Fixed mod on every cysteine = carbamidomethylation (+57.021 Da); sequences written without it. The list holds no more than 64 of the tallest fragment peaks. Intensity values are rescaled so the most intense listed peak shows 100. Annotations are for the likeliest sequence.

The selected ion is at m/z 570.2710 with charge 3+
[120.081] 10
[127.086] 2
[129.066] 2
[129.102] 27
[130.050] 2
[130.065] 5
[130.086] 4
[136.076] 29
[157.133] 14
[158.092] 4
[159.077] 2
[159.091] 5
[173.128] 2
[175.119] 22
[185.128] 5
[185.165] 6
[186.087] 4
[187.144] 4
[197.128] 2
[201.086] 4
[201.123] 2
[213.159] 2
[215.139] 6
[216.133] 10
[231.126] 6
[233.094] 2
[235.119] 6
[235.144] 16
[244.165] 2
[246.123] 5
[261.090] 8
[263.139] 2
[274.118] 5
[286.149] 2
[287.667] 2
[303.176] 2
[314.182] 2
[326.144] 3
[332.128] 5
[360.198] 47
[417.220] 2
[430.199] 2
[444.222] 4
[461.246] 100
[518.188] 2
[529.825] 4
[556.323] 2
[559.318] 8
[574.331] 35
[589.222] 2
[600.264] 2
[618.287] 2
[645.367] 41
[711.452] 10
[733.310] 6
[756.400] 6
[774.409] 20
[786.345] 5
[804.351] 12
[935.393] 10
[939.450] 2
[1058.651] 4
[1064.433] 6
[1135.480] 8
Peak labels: 175.119 is y(1), 303.176 is y(2), 360.198 is y(3), 461.246 is y(4), 231.126 is y(4)^2+, 574.331 is y(5), 287.667 is y(5)^2+, 645.367 is y(6), 774.409 is y(7), 216.133 is b(2), 618.287 is b(5), 733.310 is b(6), 804.351 is b(7), 935.393 is b(8), 1064.433 is b(9), 1135.480 is b(10), 158.092 is y(1)-17, 286.149 is y(2)-17, 444.222 is y(4)-17, 556.323 is y(5)-18, 314.182 is y(6)-18^2+, 756.400 is y(7)-18, 786.345 is b(7)-18, 157.133 is int. AI-28, 159.077 is int. TG, 185.128 is int. AI, 186.087 is int. GQ, 187.144 is int. IT-28, 197.128 is int. IT-18, 201.086 is int. EA, 215.139 is int. IT, 233.094 is int. ME-28, 246.123 is int. SW-28, 261.090 is int. ME, 274.118 is int. SW, 332.128 is int. AME, 518.188 is int. SWED, 159.091 is imm. W
Best match: SKSWEDAMEAITGQR [secure, 98%]
Elemental formula: C71H113N21O26S
Calculated mass: 1707.7886 Da
Explained intensity: 73%
Bonds covered: 11 of 14
Protein: Angiotensin-converting enzyme (TRIADDRAFT_37492, B3RUA8)
Precursor neutral mass: 1707.791 Da

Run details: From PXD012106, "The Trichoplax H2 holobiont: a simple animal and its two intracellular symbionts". The analysed material came from Trichoplax sp. H2. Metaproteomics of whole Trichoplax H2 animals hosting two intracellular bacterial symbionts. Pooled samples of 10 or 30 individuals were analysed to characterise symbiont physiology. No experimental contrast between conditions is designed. Experimental condition: material: whole animals. Protein digestion was performed with trypsin. The measurements used Q Exactive as the mass spectrometer and HCD for fragmentation.